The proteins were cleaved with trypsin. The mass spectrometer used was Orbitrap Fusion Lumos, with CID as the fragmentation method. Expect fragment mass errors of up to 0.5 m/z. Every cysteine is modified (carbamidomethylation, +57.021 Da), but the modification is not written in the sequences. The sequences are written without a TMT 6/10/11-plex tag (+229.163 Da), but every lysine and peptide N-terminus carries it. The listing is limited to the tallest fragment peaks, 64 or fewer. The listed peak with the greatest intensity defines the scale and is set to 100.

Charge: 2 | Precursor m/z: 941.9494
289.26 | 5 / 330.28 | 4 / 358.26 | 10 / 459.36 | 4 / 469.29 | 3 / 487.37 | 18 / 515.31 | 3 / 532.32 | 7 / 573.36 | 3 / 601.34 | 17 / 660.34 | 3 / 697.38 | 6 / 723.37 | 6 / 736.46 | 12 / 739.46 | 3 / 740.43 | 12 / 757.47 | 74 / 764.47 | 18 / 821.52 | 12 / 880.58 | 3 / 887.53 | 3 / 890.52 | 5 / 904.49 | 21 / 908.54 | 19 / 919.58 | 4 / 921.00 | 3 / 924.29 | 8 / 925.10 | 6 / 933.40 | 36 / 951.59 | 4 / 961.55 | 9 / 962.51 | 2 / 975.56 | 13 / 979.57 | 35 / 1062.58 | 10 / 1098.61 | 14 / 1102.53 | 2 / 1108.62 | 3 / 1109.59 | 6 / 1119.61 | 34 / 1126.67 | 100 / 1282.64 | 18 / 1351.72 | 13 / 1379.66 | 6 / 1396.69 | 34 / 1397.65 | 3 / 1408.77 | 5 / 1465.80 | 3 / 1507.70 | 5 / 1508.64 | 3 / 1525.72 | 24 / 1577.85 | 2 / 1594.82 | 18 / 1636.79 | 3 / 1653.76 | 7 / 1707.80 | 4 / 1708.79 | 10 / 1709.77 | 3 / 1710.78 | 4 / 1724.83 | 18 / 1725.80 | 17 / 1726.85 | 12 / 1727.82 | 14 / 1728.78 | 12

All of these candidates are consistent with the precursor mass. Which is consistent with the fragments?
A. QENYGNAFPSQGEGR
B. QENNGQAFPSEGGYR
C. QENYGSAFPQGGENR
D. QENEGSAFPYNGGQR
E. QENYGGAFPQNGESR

Best fit: C

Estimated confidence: 99%
Peak labels: 289.26 [y2], 532.32 [y5], 660.34 [y6], 757.47 [y7], 904.49 [y8], 975.56 [y9], 1062.58 [y10], 1119.61 [y11], 1282.64 [y12], 1396.69 [y13], 1525.72 [y14], 358.26 [b1], 487.37 [b2], 601.34 [b3], 764.47 [b4], 821.52 [b5], 908.54 [b6], 979.57 [b7], 1126.67 [b8], 1351.72 [b10], 1408.77 [b11], 1465.80 [b12], 1594.82 [b13], 1708.79 [b14], 515.31 [y5-NH3], 739.46 [y7-H2O], 740.43 [y7-NH3], 887.53 [y8-NH3], 1102.53 [y11-NH3], 1379.66 [y13-NH3], 1507.70 [y14-H2O], 469.29 [b2-H2O], 890.52 [b6-H2O], 961.55 [b7-H2O], 1108.62 [b8-H2O], 1109.59 [b8-NH3], 1577.85 [b13-NH3], 330.28 [a1], 459.36 [a2], 573.36 [a3], 736.46 [a4], 880.58 [a6], 951.59 [a7], 1098.61 [a8], 933.40 [precursor-H2O(2+)], 1397.65 [y13 M+1], 1709.77 [b14 M+1]